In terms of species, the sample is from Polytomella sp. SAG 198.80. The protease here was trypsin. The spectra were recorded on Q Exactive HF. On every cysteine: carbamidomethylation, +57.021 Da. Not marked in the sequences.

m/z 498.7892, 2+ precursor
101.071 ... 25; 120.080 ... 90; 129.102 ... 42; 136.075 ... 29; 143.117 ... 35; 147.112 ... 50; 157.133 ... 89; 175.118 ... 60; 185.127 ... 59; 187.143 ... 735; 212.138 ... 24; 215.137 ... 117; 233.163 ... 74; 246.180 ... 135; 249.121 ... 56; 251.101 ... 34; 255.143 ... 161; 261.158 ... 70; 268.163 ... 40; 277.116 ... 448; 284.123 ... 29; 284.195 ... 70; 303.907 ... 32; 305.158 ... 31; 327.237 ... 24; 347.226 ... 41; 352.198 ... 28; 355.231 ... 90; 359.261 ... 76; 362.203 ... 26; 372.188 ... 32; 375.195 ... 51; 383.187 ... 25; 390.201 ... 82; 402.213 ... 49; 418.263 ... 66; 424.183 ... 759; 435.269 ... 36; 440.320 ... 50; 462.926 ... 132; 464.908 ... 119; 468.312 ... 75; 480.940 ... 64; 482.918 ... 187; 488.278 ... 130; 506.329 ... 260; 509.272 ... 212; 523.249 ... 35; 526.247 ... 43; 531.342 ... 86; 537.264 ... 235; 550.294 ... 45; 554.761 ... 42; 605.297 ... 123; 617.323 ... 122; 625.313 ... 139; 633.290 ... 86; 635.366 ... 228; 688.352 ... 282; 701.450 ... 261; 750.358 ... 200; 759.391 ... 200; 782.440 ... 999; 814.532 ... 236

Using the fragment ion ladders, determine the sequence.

Precursor m/z = 498.7892, charge = 2+, neutral mass = 995.564 Da.

y ions read from the C-terminal end; the starting point is water plus a proton (19.018):
y1 147.112: +128.094 = K
y2 246.180: +99.068 = V
y3 359.261: +113.081 = L/I
y4 506.329: +147.068 = F
y5 635.366: +129.037 = E
y6 782.440: +147.074 = F
From the last y ion to the intact peptide (MH+): 214.13 = possibly L/I + T (order not shown)

b fragments, read from the N-terminus, starting with one proton (1.007):
b2 215.137: +214.130 = possibly L/I + T (order not shown)
b3 362.203: +147.066 = F

So far the sequence reads {214.130}FEFLVK, with masses in place of the unread parts. Mass does not tell L from I, so L stands for either.

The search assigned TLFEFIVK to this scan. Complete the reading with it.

TL weighs 214.132, for the gap of 214.130.
Its calculated mass is 995.569 Da, and the precursor gives 995.564.

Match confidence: confident, 99%
Fragment annotation:
ion	m/z
y1	147.112
y2	246.180
y3	359.261
y4	506.329
y5	635.366
y6	782.440
b2	215.137
b3	362.203
y1-H2O	129.102
a2	187.143
int(LFE-H2O)	372.188
int(LFE)	390.201
int(FEF)	424.183
int(LFEF)	537.264
Imm-F	120.080
Likely interfering peptide: LEDPAVLAAELAER, charge 3, m/z 499.60; its peaks: y1 175.118, y3 375.195, y4 488.278, b5 526.247, y5 617.323, b6 625.313, y6 688.352, y7 759.391